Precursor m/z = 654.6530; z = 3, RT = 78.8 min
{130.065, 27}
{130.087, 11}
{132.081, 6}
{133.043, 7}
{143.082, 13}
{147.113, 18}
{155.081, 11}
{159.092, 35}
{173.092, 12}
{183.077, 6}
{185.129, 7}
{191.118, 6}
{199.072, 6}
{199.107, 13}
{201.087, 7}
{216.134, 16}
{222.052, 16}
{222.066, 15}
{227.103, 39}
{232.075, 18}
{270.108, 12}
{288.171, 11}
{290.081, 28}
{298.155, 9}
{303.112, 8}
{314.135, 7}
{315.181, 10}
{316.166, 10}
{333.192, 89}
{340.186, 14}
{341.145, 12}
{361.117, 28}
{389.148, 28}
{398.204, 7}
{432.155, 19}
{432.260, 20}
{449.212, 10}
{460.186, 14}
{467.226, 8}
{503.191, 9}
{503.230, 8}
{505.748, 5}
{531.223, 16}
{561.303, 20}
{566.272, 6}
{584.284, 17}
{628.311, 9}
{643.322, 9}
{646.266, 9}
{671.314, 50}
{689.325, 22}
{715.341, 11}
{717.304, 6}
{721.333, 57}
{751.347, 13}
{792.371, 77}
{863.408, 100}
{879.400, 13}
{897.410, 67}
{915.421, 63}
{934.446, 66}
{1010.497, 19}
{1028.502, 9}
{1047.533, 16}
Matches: {"EASKWSPELAAAC(+57.02)EVWK": "firm, 99%"}
Modified residues: carbamidomethylation on C13; Calculated monoisotopic mass: 1960.9353 Da; Error: +1.0 ppm; Share of listed intensity explained: 83%; Precursor neutral mass: 1960.937 Da; Residues whose order the peaks leave open: E1-A2, S3-S6, P7-E8
Fragment annotation: 147.11 = y1 | 333.19 = y2 | 432.26 = y3 | 561.30 = y4 | 721.33 = y5 | 792.37 = y6 | 863.41 = y7 | 934.45 = y8 | 1047.53 = y9 | 201.09 = b2 | 689.33 = b6 | 915.42 = b8 | 1028.50 = b9 | 130.09 = y1-NH3 | 315.18 = y2-H2O | 316.17 = y2-NH3 | 628.31 = y11-H2O²⁺ | 183.08 = b2-H2O | 270.11 = b3-H2O | 398.20 = b4-H2O | 584.28 = b5-H2O | 671.31 = b6-H2O | 897.41 = b8-H2O | 449.21 = b8-H2O²⁺ | 1010.50 = b9-H2O | 505.75 = b9-H2O²⁺ | 173.09 = a2 | 143.08 = int. AA | 185.13 = int. LA | 199.11 = int. PE-CO | 216.13 = int. SK | 227.10 = int. PE | 232.08 = int. AC(+57.02) | 290.08 = int. C(+57.02)E | 303.11 = int. AAC(+57.02) | 314.14 = int. SPE | 340.19 = int. PEL | 361.12 = int. AC(+57.02)E | 389.15 = int. C(+57.02)EV | 432.16 = int. AAC(+57.02)E | 460.19 = int. AC(+57.02)EV | 133.04 = imm C(cam) | 159.09 = imm W

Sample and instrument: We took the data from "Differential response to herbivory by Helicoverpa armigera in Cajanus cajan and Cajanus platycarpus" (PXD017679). Taxon: Cajanus cajan. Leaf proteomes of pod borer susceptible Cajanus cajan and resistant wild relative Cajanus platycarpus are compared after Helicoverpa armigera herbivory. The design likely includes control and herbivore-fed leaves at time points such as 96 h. Leaf protein extraction, FASP digestion with trypsin, C18 stage-tip cleanup, LC-MS/MS on Q Exactive HF. Experimental condition: material: leaf. Peptides were produced with trypsin as the protease. Mass spectrometer: Q Exactive HF.